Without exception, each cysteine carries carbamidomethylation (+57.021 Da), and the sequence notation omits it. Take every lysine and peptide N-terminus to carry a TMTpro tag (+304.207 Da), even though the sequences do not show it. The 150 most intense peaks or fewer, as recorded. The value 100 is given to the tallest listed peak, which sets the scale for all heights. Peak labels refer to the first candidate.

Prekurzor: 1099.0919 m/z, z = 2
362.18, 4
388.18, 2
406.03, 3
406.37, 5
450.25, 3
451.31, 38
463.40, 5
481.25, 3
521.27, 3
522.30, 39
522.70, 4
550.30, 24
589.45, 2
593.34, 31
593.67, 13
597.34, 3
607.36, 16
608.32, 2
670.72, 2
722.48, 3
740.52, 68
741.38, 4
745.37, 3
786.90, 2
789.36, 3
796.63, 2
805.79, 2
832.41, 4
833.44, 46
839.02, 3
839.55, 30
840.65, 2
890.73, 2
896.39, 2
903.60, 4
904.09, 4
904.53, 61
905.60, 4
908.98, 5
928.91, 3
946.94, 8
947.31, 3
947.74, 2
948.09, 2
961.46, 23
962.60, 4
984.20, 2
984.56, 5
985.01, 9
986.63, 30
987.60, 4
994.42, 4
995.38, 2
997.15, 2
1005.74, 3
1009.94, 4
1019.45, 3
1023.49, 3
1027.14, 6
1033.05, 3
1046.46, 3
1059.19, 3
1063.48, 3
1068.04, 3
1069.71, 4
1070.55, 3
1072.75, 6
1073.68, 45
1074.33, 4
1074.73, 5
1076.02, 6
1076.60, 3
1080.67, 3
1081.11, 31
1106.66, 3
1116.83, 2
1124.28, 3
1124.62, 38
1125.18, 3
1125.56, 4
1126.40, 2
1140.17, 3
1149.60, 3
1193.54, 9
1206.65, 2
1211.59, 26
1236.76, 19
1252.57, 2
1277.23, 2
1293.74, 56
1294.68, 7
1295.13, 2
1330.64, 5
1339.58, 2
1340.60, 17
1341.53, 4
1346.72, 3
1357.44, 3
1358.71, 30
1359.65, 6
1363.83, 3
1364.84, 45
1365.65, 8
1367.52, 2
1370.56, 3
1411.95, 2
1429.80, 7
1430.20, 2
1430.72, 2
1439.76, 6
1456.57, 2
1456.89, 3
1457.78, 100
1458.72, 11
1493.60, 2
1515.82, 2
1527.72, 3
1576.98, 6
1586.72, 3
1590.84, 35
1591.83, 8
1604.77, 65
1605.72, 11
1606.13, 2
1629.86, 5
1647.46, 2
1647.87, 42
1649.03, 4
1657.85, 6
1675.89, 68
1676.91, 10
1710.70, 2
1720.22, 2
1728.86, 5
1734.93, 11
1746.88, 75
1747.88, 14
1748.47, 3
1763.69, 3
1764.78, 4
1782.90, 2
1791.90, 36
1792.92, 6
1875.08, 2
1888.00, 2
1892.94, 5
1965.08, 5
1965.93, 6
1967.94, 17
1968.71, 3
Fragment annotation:
  406.37 b1
  451.31 y1
  463.40 b2
  522.30 a3 or y2
  550.30 b3
  593.34 y3
  607.36 b4
  608.32 b4 isotope
  722.48 y4-H2O
  740.52 y4
  741.38 y4 isotope
  833.44 b6
  839.55 y5
  840.65 y5 isotope
  904.53 b7
  905.60 b7 isotope
  961.46 b8
  962.60 b8 isotope
  986.63 y6
  987.60 y6 isotope
  1073.68 y7
  1124.62 b9
  1193.54 b10-H2O
  1211.59 b10
  1236.76 y8
  1293.74 y9
  1294.68 y9 isotope
  1330.64 a11
  1340.60 b11-H2O
  1341.53 b11-H2O isotope
  1346.72 y10-H2O
  1358.71 b11
  1359.65 b11 isotope
  1364.84 y10
  1365.65 y10 isotope
  1439.76 b12-H2O
  1457.78 b12
  1458.72 b12 isotope
  1586.72 b13-H2O
  1590.84 y12
  1591.83 y12 isotope
  1604.77 b13
  1605.72 b13 isotope
  1629.86 y13-H2O
  1647.87 y13
  1649.03 y13 isotope
  1657.85 b14-H2O
  1675.89 b14
  1676.91 b14 isotope
  1728.86 b15-H2O
  1734.93 y14
  1746.88 b15
  1747.88 b15 isotope
  1791.90 y15
  1792.92 y15 isotope
Best hit: TGSGPEAGYSFVFAAK (0.99)
Modified residues: only the fixed ones
Mass error: -0.9 ppm
Intensity explained: 78%
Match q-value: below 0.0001
Protein match: D-alanyl-D-alanine carboxypeptidase (KY5_7512, A0A291QL29)
Position in protein: 306-321
Protein's organism: Streptomyces formicae
Residues whose order the peaks leave open: P5-E6

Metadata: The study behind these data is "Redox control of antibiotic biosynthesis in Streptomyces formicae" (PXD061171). The sample was taken from Streptomyces formicae. Experimental condition: material: whole-cell biomass; medium: SFM agar; time: 5 days growth. The proteins had been digested by trypsin. The instrument was Orbitrap Eclipse, and the fragmentation method was CID. The fragment scans are low resolution (about ±0.5 m/z).